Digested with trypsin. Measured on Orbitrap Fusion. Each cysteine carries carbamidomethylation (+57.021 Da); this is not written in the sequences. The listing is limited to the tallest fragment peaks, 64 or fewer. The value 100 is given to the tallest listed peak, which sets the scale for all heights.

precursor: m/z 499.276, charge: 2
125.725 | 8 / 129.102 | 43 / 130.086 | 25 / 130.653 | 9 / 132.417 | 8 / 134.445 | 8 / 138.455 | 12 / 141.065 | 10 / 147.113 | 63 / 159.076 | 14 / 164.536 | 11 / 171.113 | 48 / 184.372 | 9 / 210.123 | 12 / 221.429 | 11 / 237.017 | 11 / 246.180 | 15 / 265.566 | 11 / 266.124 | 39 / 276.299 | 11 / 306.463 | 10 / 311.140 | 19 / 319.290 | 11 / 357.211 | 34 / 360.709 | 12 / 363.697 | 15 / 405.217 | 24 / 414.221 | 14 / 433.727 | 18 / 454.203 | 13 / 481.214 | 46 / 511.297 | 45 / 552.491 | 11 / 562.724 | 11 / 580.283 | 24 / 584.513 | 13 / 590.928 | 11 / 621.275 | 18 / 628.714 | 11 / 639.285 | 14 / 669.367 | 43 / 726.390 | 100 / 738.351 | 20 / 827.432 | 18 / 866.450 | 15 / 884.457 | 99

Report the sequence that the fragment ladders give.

The precursor ion (m/z 499.276, charge 2+) has a neutral mass of 996.537 Da.

Starting from water plus a proton (19.018), the y series reads from the C-terminus:
y1 147.113: +128.095 = K
y2 246.180: +99.067 = V
y4 511.297: +265.117 = a mass that would fit H + Q
y6 669.367: +158.070 = a mass that would fit A + S, or G + T
y7 726.390: +57.023 = G
y8 827.432: +101.042 = T
y9 884.457: +57.025 = G
The gap from the last y ion to the whole peptide (MH+) is 113.09, which corresponds to L/I

What the steps support is LGTG{158.070}{265.117}VK; they leave the rest open. L is written for L/I.

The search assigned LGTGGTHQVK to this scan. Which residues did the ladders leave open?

GT weighs 158.069, for the gap of 158.070.
HQ weighs 265.117, for the gap of 265.117.
The whole peptide comes to 996.535 Da, against 996.537 measured.

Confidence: secure, 99%
Identified fragments: 147.113 y1, 246.180 y2, 511.297 y4, 669.367 y6, 726.390 y7, 363.697 y7++, 827.432 y8, 414.221 y8++, 884.457 y9, 171.113 b2, 129.102 y1-H2O, 130.086 y1-NH3, 357.211 y3-NH3, 405.217 y8-H2O++, 866.450 y9-H2O, 433.727 y9-H2O++, 141.065 int. GT-H2O, 159.076 int. GT, 266.124 int. HQ